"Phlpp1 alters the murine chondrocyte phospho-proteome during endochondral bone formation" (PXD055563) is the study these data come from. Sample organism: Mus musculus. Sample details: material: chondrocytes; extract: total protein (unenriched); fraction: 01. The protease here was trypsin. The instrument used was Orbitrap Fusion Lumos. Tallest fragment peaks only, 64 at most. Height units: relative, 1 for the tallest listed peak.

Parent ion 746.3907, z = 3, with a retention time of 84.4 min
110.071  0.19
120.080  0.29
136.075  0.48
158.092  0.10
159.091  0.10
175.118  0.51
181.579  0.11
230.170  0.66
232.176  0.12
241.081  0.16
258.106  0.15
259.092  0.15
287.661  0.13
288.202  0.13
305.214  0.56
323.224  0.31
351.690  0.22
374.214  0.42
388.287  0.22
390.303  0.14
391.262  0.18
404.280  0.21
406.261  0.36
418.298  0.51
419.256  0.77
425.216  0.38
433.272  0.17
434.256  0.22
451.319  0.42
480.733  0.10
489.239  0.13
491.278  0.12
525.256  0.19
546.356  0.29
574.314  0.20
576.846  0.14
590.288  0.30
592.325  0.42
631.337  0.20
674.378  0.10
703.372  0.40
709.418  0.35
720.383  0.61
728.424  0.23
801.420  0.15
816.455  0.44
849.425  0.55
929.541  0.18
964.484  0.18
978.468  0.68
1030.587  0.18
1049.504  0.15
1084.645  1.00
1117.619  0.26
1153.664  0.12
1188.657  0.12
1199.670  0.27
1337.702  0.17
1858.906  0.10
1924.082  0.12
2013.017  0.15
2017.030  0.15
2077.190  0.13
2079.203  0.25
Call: [+304.2071]-EGTQEEAASTLLLTDAQR (firm, 99%)
Modifications: a TMTpro tag on the N-terminus | Molecular formula: C87[13C]7H158N24[15N]2O36 | Monoisotopic mass: 2236.1508 Da | Precursor error: -0.2 ppm | Share of listed intensity explained: 39% | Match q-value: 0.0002 | From protein: GH3 domain-containing protein (Ghdc, Q99J23) | Residues: 329-346 | Residues the ladder does not order: A16-Q17
Peak assignments: 158.092 = y1-NH3; 175.118 = y1; 305.214 = cleaved tag; 374.214 = y3; 406.261 = a1; 434.256 = b1; 489.239 = y4; 491.278 = b2; 574.314 = b3-H2O; 590.288 = y5; 592.325 = b3; 703.372 = y6; 720.383 = b4; 816.455 = y7; 849.425 = b5; 929.541 = y8; 978.468 = b6; 1030.587 = y9; 1049.504 = b7; 1117.619 = y10; 1188.657 = y11